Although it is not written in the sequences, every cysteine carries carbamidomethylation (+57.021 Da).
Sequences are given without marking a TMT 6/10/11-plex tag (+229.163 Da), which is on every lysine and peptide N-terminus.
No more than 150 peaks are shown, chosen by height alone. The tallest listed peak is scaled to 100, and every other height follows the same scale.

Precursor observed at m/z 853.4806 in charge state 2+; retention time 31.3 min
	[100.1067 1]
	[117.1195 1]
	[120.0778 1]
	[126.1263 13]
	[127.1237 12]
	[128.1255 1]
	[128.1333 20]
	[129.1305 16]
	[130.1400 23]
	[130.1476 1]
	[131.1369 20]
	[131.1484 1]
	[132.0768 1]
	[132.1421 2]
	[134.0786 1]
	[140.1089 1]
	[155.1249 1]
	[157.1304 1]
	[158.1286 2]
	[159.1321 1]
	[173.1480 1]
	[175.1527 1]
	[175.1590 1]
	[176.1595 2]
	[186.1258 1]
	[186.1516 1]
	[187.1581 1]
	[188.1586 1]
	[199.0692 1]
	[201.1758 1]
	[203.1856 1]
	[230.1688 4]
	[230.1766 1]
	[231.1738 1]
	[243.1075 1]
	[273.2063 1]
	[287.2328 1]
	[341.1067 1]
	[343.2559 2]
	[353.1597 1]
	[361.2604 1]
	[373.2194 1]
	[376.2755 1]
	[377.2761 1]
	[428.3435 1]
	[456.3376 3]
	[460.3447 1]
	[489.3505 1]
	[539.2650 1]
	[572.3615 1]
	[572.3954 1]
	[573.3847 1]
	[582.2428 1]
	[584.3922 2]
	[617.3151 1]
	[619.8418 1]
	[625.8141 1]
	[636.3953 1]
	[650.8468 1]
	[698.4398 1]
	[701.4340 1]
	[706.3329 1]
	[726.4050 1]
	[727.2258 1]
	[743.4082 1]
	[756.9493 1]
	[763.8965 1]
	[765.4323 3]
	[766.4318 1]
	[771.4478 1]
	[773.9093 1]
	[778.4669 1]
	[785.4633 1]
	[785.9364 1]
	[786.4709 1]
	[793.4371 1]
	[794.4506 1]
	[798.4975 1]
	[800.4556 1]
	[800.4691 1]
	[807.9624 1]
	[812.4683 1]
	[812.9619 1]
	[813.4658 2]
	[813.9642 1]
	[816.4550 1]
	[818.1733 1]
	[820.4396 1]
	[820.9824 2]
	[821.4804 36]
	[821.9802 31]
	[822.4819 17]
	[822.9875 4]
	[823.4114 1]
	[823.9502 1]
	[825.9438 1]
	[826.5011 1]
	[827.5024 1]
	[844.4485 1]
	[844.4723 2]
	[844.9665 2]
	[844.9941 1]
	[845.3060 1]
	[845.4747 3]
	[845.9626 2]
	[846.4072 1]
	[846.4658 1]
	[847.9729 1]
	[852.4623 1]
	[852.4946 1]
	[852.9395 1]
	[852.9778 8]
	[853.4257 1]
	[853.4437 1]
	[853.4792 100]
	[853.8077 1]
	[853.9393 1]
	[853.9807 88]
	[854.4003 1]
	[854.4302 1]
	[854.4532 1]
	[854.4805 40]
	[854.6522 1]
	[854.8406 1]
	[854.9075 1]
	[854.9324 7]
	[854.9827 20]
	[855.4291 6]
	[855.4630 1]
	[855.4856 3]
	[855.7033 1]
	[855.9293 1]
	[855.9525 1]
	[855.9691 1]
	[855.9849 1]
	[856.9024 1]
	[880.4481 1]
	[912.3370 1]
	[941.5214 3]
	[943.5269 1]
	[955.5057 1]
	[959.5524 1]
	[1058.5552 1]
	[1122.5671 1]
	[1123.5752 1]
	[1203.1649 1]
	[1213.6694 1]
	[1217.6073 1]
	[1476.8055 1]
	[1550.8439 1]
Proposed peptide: LIQNQDEM[Oxidation]IK - 0.99
Modifications: oxidation on M8
Chemical formula: C68[13C]8H130N16[15N]2O23S
Monoisotopic mass: 1704.9486 Da
Share of listed intensity explained: 74%
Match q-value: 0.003
Source protein: ADP/ATP translocase (HaLaN_28131, A0A6A0AB07)
Residues: 38-47
Precursor neutral mass: 1704.947 Da
Order not fixed by the main ion series: none
Peaks accounted for: reporter ion 126.1263 | reporter ion 127.1237 | reporter ion 128.1255 | reporter ion 128.1333 | reporter ion 129.1305 | reporter ion 130.1400 | reporter ion 130.1476 | reporter ion 131.1369 | reporter ion 131.1484 | reporter ion isotope 132.1421 | whole tag 230.1688 | whole tag isotope 231.1738 | b1 343.2559 | y1 376.2755 | a2 428.3435 | b2 456.3376 | y2 489.3505 | y3-CH4SO 572.3954 | b3 584.3922 | y8-NH3++ 617.3151 | y8++ 625.8141 | y3 636.3953 | b4 698.4398 | y4-CH4SO 701.4340 | y4 765.4323 | y4 isotope 766.4318 | a5 798.4975 | parent-CH4SO++ 821.4804 | parent-CH4SO++ isotope 821.9802 | parent-CH4SO++ 2nd isotope 822.4819 | parent-CH4SO++ 3rd isotope 822.9875 | b5 826.5011 | b5 isotope 827.5024 | parent-H2O++ 844.4723 | parent-NH3++ 844.9665 | parent-NH3++ isotope 845.4747 | parent++ 853.4792 | parent++ isotope 853.9807 | y5 880.4481 | b6 941.5214 | y7 1122.5671 | y7 isotope 1123.5752 | b8 1217.6073

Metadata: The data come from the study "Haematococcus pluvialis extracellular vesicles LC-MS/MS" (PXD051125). Recorded for this sample: organism: Haematococcus pluvialis; material: extracellular vesicles from culture medium; treatment: high light (350 µmol/m2/s) and sodium acetate (45 mM) stress; extract: exosome protein extraction kit, tryptic peptides; method: TMT labelling, HPLC fractionation, LC-MS/MS. Cleaved with trypsin.